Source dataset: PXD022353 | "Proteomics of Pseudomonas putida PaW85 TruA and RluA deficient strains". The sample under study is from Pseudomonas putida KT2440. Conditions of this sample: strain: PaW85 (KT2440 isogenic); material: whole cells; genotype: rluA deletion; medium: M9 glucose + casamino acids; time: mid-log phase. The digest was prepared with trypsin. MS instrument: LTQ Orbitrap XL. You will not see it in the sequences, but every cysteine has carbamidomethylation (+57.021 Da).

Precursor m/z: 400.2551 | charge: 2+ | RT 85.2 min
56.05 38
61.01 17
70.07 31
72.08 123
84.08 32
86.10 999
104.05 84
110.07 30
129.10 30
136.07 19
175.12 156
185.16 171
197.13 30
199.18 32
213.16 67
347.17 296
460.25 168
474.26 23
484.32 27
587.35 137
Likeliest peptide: VIIDALR 0.30 / LVLVAER 0.20
Different peptides fit this precursor.
Fragment matches (top candidate):
y1 +R	175.12
y4 +DAL	474.26
y5 +I	587.35
b2 +VI	213.16
a2	185.16
Imm-V	72.08
Imm-L/I	86.10